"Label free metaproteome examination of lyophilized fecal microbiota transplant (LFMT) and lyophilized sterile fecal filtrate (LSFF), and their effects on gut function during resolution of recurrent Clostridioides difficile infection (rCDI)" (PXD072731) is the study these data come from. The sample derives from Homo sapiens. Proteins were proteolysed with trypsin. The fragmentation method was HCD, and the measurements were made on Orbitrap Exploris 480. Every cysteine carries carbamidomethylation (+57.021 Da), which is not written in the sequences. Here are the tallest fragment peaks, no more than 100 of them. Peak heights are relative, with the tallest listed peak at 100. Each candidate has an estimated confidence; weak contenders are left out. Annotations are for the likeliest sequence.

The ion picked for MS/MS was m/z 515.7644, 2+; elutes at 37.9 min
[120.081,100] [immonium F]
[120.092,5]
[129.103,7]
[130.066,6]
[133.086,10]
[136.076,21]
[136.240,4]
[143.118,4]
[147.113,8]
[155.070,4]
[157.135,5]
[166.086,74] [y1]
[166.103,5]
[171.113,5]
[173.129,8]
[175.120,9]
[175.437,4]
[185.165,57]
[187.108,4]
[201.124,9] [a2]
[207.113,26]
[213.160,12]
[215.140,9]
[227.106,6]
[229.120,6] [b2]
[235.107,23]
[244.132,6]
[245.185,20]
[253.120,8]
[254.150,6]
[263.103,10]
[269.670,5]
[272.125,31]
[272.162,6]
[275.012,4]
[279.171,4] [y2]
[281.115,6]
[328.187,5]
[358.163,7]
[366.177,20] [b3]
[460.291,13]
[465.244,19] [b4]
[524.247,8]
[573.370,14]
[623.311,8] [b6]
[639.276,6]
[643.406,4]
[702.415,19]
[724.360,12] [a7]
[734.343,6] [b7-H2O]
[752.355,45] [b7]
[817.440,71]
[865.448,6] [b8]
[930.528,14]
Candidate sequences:
- IDHVTGEIF (very high, 99%)
Monoisotopic mass: 1029.5131 Da
Bond coverage: 6 of 8
Protein match: Cadherin-17 (CDH17, Q12864)
Position in protein: 612-620
Precursor neutral mass: 1029.514 Da